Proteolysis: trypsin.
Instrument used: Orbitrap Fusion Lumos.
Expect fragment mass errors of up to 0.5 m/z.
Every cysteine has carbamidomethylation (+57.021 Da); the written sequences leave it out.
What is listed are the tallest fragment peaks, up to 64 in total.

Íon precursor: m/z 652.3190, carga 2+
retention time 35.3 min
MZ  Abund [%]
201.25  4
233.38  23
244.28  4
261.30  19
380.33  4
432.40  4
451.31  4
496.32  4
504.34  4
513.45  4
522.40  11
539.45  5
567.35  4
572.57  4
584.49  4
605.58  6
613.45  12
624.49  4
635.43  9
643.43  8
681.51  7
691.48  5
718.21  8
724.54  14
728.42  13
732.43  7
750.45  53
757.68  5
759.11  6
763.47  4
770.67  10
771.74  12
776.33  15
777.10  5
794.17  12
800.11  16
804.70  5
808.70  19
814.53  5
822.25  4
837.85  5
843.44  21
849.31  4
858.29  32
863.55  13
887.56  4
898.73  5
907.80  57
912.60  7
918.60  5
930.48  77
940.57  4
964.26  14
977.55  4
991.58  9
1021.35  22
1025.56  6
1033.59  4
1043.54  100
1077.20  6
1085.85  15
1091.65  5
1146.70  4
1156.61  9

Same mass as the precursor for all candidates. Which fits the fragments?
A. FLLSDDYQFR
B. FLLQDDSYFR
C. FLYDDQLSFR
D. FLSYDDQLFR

Choice A, FLLSDDYQFR. b and y ions matched to peaks: 9 for A, 7 for B, 5 for C and 4 for D.

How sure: 0.99
Assignments: 613.45 -> y_4, 728.42 -> y_5, 843.44 -> y_6, 930.48 -> y_7, 1043.54 -> y_8, 522.40 -> y_8^2, 1156.61 -> y_9, 261.30 -> b_2, 691.48 -> b_6, 432.40 -> y_3-18, 1025.56 -> y_8-18, 233.38 -> a_2, 643.43 -> prec-18^2